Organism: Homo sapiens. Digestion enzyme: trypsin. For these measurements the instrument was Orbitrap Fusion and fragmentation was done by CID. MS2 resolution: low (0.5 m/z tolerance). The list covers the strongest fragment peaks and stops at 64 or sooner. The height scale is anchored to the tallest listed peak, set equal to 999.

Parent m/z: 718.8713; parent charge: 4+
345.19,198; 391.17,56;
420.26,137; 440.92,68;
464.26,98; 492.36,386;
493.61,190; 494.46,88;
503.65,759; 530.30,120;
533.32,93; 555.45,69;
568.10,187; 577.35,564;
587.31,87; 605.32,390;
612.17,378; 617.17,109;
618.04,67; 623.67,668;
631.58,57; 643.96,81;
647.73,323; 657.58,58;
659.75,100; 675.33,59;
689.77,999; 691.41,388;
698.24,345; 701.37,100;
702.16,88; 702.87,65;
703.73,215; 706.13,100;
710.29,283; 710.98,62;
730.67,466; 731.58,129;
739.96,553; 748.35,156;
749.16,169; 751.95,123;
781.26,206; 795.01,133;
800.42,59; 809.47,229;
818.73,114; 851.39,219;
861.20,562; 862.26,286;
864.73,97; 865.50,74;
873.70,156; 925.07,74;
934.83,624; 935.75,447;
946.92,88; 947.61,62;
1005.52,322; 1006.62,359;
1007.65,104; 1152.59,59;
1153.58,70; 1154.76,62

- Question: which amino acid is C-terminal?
  Arginine (R)

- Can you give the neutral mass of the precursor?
  Mass (neutral) 2871.456 Da, computed as (m/z − 1.00728) × 4.

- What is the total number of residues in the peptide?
  24 residues in total.

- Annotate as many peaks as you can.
  - 420.26: y4
- 533.32: y5 +L
- 1005.52: y9
- 1152.59: y10 +F
- 689.77: y12(2+) +PQ
- 739.96: y13(2+) +T
- 946.92: y17(2+)
- 781.26: b5
- 391.17: b5(2+)
- 440.92: b6(2+) +V
- 555.45: b8(2+) +TQ
- 612.17: b9(2+) +I
- 647.73: b10(2+) +A
- 698.24: b11(2+) +T
- 748.35: b12(2+) +T
- 861.20: b14(2+) +PQ
- 934.83: b15(2+) +F

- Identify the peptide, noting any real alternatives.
  - (+229.16)-GHNGWVTQIATTPQFPDM(+15.99)ILSASR - 99%

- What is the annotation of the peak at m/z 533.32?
  The peak at m/z 533.32 is assigned to y5, which represents the last 5 residues (LSASR), charge 1+.